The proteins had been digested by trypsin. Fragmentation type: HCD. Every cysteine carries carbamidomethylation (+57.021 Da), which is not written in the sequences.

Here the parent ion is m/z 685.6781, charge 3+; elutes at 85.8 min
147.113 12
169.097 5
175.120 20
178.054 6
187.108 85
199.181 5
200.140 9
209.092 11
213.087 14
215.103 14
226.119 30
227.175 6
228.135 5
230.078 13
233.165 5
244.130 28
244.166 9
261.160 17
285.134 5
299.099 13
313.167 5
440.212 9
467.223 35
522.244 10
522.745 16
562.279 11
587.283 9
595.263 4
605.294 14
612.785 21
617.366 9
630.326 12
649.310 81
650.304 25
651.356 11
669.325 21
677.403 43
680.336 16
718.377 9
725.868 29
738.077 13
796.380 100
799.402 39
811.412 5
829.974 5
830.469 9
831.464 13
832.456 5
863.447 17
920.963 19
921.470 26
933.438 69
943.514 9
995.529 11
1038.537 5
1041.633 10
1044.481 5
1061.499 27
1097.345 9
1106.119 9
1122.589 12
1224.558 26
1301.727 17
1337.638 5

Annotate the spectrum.
175.120 is y1; 562.279 is y4; 649.310 is y5; 796.380 is y6; 933.438 is y7; 467.223 is y7(2+); 1061.499 is y8; 1224.558 is y9; 612.785 is y9(2+); 1337.638 is y10; 669.325 is y10(2+); 725.868 is y11(2+); 799.402 is y12(2+); 863.447 is y13(2+); 920.963 is y14(2+); 215.103 is b2; 605.294 is b5; 718.377 is b6; 831.464 is b7; 1122.589 is b9; 630.326 is b10(2+); 522.244 is y8-18(2+); 440.212 is b4-18; 587.283 is b5-18; 187.108 is a2; 199.181 is internal LL-28; 200.140 is internal NI-28; 227.175 is internal LL; 228.135 is internal NI; 233.165 is internal FL-28; 244.130 is internal DK; 261.160 is internal FL; 285.134 is internal HF; 921.470 is y14(2+)+i

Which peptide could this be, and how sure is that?
- DVDKFLLYQHFSCNIR | 99%

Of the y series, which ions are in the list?
y1, y4, y5, y6, y7, y8, y9, y10, y11, y12, y13 and y14.

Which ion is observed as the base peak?
Peak m/z 796.380 -> y6: the last 6 residues (FSCNIR), charge 1+.

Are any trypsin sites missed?
Yes; the enzyme missed 1, after K4.